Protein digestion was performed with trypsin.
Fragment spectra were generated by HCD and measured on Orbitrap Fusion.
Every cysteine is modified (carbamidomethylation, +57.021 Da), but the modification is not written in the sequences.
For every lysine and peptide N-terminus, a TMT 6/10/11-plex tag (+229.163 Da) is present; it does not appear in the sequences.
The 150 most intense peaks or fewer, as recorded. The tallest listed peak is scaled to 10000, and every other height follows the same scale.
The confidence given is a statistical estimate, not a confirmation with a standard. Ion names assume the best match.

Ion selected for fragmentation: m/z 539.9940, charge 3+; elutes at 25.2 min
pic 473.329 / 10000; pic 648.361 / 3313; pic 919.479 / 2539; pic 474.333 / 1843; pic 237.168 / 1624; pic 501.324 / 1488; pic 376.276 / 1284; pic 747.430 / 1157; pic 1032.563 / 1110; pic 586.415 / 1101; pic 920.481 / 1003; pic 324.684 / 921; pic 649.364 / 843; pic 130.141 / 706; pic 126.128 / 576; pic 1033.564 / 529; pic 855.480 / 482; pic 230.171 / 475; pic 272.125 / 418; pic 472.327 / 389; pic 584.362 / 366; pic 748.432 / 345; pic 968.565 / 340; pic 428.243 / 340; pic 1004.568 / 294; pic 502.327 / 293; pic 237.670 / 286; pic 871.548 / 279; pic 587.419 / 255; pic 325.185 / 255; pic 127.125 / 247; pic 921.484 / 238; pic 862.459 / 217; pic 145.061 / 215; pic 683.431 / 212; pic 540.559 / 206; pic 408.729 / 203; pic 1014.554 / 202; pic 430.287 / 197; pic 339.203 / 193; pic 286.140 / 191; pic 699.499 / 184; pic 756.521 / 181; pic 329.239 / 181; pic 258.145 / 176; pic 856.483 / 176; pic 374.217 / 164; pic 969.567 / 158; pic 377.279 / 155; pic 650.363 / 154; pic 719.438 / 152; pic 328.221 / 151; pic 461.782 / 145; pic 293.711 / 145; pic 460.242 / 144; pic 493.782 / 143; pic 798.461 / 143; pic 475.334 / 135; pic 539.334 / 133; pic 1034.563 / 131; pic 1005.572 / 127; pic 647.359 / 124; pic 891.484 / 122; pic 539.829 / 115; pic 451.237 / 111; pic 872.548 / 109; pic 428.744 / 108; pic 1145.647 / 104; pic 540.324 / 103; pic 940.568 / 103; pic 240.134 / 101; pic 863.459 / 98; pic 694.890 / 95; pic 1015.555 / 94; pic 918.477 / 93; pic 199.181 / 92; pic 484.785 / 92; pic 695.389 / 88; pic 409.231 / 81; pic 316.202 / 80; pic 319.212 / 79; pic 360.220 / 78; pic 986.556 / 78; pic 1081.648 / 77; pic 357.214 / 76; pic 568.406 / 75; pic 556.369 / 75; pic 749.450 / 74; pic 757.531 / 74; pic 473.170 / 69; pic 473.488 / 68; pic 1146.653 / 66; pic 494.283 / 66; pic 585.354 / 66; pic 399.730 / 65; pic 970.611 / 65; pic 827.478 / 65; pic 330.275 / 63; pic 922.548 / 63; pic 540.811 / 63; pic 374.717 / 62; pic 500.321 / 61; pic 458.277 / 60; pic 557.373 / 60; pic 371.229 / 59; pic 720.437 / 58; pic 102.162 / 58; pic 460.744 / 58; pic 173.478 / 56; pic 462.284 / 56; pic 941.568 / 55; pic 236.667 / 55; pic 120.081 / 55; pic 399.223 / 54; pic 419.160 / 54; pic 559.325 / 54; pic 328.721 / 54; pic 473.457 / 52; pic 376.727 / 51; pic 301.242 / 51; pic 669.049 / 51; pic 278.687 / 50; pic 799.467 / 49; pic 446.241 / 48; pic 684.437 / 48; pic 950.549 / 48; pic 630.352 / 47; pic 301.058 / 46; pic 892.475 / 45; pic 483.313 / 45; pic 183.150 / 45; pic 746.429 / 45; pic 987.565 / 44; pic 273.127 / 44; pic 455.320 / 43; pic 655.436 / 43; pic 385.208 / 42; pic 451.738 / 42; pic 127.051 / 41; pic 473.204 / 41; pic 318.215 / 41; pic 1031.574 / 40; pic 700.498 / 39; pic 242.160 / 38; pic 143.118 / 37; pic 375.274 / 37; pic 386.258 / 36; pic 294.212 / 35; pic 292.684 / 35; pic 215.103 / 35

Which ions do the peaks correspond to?
ion	m/z
tag reporter	126.128
tag reporter	127.125
tag reporter	130.141
int VN(deam)	215.103
whole tag	230.171
y2++	237.168
y2++ 13C	237.670
int VN(deam)G	272.125
int VN(deam)G 13C	273.127
int N(deam)GL	286.140
y3++	293.711
y3++ 13C	294.212
a1	301.242
b1	329.239
y1	376.276
y1 13C	377.279
int VN(deam)GL	385.208
int N(deam)GLL	399.223
int M(ox)VN(deam)G	419.160
b2	430.287
y2-H2O	455.320
y2	473.329
y2 13C	474.333
y2 13C2	475.334
b3-H2O	483.313
b3	501.324
b3 13C	502.327
y8++	559.325
y3-H2O	568.406
b4-CH4SO	584.362
y3	586.415
y3 13C	587.419
b4-H2O	630.352
b4	648.361
b4 13C	649.364
b4 13C2	650.363
b5-CH4SO	683.431
b5-CH4SO 13C	684.437
y4	699.499
y4 13C	700.498
a5	719.438
a5 13C	720.437
b5	747.430
b5 13C	748.432
y5	756.521
y5 13C	757.531
b6-CH4SO	798.461
b6-CH4SO 13C	799.467
b7-CH4SO	855.480
b7-CH4SO 13C	856.483
b6	862.459
b6 13C	863.459
y6	871.548
y6 13C	872.548
a7	891.484
b7	919.479
b7 13C	920.481
b7 13C2	921.484
b8-CH4SO	968.565
b8-CH4SO 13C	969.567
y7	970.611
a8	1004.568
a8 13C	1005.572
b8-H2O	1014.554
b8-H2O 13C	1015.555
b8	1032.563
b8 13C	1033.564
b8 13C2	1034.563
b9-CH4SO	1081.648
b9	1145.647
b9 13C	1146.653

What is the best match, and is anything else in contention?
- VTAM(ox)VN(deam)GLLPK, 99%